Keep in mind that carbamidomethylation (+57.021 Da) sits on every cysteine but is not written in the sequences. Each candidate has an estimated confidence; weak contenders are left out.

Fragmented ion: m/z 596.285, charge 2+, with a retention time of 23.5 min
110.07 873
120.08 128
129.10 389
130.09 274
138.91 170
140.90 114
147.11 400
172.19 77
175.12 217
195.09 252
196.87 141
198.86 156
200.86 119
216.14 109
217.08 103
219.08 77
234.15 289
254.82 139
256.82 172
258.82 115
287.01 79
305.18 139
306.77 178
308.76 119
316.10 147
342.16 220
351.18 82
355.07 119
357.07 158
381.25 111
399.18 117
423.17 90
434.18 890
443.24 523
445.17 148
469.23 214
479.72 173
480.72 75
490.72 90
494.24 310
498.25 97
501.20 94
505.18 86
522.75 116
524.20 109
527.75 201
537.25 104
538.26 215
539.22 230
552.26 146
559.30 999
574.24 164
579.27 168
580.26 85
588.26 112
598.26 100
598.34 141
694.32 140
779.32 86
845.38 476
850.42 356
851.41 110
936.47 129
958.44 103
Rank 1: FGHGVCGTAASK
Match confidence: 0.99
Mods: only the fixed ones
Calculated monoisotopic mass: 1190.5502 Da
Backbone bonds with an ion: 8 of 11
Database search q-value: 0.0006
Source protein: L-methionine (R)-S-oxide reductase (CAALFM_C602800WA, A0A1D8PPZ9)
Location: 95-106
Taxon: Candida albicans
Neutral mass: 1190.555 Da
Matched peaks:
imm. H	110.07
imm. F	120.08
y1-H2O+	129.10
y1-NH3+	130.09
y1+	147.11
y2-H2O+	216.14
y2+	234.15
y3+	305.18
b3+	342.16
GHGV internal	351.18
b4+	399.18
b10++	479.72
y10++	494.24
b5+	498.25
y11++	522.75
y7+	694.32
y9+	850.42
b10+	958.44

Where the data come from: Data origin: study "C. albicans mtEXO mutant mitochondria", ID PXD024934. The sample was prepared from Candida albicans. Isolated mitochondria; filter-aided sample preparation with trypsin digestion on 30 kDa spin filters; LC-MS/MS on an LTQ Orbitrap Elite. The sample: material: isolated mitochondria; extract: FASP trypsin digest. Digestion of the proteins employed trypsin. Precursors were fragmented using HCD; instrument: LTQ Orbitrap Elite.